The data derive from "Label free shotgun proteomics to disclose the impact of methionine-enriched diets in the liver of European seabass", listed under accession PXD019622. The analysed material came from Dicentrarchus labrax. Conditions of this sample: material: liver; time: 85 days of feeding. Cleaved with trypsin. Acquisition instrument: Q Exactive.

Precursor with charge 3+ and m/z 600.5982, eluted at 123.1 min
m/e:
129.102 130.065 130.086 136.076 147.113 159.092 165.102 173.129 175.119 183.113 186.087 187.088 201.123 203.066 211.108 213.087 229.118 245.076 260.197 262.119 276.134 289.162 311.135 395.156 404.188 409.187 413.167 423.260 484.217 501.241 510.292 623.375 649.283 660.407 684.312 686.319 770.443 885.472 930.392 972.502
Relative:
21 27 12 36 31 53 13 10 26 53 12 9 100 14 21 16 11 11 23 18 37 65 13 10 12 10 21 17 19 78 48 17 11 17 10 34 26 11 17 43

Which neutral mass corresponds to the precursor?
1798.773 Da, which is the difference m/z − 1.00728 multiplied by 3.

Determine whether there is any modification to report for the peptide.
Modifications to report: none.

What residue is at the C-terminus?
Arginine [R].

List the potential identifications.
FQFNFWDEGQPDNR (0.99)

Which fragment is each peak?
175.119: y1
289.162: y2
404.188: y3
501.241: y4
686.319: y6
930.392: y8
276.134: b2
684.312: b5
484.217: y4-NH3
409.187: internal FNF
159.092: immonium W
Likely also present: EVSDFLSYLK (2+, m/z 600.81): y1 147.113, b2 229.118, y2 260.197, y3 423.260, y4 510.292, y5 623.375, y6 770.443, y7 885.472, y8 972.502